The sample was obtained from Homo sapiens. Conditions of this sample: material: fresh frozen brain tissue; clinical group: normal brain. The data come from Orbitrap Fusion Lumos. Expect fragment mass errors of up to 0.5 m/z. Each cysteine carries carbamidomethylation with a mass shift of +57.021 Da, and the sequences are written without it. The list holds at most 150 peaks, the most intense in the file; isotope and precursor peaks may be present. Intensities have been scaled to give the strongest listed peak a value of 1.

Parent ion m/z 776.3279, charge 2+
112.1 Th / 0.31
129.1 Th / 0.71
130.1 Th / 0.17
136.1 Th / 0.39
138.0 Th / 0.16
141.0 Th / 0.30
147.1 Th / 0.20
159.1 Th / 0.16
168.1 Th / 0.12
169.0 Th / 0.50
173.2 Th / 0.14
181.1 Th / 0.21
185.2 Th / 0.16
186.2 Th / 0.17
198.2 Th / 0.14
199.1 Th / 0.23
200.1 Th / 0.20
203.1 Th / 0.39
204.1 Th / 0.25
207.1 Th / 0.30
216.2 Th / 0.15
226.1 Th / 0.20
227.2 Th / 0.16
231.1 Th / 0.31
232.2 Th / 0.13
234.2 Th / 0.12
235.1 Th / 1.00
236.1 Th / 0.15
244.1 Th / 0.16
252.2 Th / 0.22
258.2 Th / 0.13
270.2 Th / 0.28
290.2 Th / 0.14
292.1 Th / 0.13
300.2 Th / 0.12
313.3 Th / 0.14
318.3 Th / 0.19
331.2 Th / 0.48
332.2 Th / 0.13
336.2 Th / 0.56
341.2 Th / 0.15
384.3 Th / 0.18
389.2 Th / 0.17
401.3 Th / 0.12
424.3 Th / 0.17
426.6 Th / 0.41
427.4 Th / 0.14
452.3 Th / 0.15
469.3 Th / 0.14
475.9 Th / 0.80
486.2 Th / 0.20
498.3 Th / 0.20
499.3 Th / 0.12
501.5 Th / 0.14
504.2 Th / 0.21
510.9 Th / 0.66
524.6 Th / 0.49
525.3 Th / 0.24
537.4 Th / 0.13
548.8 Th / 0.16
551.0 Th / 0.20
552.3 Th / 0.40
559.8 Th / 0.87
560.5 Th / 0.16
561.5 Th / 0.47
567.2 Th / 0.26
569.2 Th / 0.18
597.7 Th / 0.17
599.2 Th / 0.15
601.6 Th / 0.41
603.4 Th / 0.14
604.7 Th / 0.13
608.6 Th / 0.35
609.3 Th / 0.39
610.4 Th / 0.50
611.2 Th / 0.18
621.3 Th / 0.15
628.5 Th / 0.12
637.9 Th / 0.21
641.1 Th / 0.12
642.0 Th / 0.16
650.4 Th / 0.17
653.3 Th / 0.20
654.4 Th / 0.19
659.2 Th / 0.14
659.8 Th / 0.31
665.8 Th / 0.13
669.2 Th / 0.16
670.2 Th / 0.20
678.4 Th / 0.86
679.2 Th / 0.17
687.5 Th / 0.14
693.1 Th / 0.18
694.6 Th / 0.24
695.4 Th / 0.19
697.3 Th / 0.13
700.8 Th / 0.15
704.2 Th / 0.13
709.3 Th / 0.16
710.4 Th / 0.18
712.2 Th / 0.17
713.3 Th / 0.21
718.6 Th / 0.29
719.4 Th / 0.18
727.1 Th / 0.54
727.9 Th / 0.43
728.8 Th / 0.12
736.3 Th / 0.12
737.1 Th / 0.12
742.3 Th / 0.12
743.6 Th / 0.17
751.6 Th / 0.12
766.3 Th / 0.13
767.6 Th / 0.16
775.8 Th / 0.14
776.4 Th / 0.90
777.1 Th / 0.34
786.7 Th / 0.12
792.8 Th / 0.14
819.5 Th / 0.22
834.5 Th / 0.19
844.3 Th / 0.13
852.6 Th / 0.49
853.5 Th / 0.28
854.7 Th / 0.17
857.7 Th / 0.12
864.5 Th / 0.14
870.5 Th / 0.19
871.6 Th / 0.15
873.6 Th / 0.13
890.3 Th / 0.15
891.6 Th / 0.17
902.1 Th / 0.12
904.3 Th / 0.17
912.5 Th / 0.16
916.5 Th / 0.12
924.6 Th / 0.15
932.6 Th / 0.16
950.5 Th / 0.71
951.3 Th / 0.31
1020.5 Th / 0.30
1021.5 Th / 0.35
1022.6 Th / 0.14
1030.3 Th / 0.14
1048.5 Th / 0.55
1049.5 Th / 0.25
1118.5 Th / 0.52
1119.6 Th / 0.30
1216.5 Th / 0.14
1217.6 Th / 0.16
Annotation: 147.1: y1 +K; 234.2: y2 +S; 331.2: y3 +P; 498.3: y4 +S(ph); 951.3: y8; 1048.5: y9 +P; 1216.5: y11 +PA; 609.3: y11²⁺; 235.1: b2 +YA; 336.2: b3 +T; 504.2: b5 +PA; 129.1: y1-H2O; 567.2: y5-H3PO4; 766.3: y7-H3PO4; 950.5: y9-H3PO4; 1021.5: y10-H3PO4; 1118.5: y11-H3PO4; 559.8: y11-H3PO4²⁺; 486.2: b5-H2O; 207.1: a2; 727.1: precursor-H3PO4²⁺; 767.6: precursor-H2O²⁺; 1022.6: y10-H3PO4 iso1; 1049.5: y9 iso1
Top hit: YATPAPSAKS(ph)S(ph)PSK (0.80) / YATPAPS(ph)AKSS(ph)PSK (0.15)
Protein: Dihydropyrimidinase-related protein 1 (CRMP1, Q14194)
Measured neutral mass: 1550.641 Da